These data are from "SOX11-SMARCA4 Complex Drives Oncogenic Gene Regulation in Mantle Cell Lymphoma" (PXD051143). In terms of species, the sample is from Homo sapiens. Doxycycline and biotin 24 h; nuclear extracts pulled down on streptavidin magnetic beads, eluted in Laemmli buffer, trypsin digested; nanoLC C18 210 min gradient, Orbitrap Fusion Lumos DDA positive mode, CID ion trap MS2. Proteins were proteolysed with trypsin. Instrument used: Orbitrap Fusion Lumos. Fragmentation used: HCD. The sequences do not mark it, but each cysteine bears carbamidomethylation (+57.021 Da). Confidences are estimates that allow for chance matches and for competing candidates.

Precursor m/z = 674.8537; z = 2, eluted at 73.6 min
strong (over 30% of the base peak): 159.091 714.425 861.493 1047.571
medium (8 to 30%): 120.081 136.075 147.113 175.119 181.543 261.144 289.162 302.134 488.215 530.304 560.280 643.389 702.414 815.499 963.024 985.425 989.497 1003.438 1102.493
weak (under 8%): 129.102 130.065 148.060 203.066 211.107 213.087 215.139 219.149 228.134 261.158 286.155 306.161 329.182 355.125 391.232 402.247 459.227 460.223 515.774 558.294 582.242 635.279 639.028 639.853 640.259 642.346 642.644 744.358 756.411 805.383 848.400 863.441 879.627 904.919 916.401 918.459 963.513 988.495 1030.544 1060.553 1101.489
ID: SDVWFALQLNR (almost certain)
Calculated mass: 1347.6935 Da
Matched intensity: 52%
Backbone bonds with an ion: 9 of 10
Species: Homo sapiens
Measured neutral mass: 1347.693 Da
Order not shown by the fragments: S1-D2
Fragment annotation: 861.493: y7, 714.425: y6, 1047.571: y8, 159.091: W immonium, 643.389: y5, 302.134: b3, 120.081: F immonium, 530.304: y4, 488.215: b4, 175.119: y1, 289.162: y2, 203.066: b2, 402.247: y3, 286.155: internal-VW, 228.134: internal-LN, 1030.544: y8-NH3, 1060.553: b9, 515.774: y8-NH3++, 635.279: b5